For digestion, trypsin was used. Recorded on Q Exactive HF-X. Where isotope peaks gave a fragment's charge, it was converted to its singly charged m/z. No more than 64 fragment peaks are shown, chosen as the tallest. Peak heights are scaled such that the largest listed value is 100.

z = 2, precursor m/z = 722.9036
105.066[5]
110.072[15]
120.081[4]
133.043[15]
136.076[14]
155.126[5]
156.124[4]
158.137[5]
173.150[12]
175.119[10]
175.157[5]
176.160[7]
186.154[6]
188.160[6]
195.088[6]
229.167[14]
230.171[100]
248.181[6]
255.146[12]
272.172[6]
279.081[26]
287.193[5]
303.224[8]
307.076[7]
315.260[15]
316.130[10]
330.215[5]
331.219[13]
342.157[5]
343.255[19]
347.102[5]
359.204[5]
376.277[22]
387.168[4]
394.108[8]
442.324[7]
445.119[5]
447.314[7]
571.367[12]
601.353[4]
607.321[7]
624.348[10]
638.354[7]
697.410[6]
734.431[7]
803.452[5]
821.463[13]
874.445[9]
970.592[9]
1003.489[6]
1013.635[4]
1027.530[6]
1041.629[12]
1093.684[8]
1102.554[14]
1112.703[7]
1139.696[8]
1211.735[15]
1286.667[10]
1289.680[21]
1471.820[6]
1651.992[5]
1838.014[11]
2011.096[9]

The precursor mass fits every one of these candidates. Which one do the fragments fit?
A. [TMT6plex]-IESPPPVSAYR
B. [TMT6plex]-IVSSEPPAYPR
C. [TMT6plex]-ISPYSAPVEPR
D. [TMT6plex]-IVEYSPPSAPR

D, i.e. [TMT6plex]-IVEYSPPSAPR. Matching b and y ions: 3 for A, 6 for B, 4 for C and 11 for D.

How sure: 99%
Fragment matches:
136.076 → imm. Y
175.119 → y1
230.171 → intact tag
255.146 → y2-NH3
272.172 → y2
315.260 → a1
343.255 → b1
442.324 → b2
571.367 → b3
607.321 → y6-NH3
624.348 → y6
734.431 → b4
803.452 → b5-H2O
821.463 → b5
874.445 → y8
1003.489 → y9
1102.554 → y10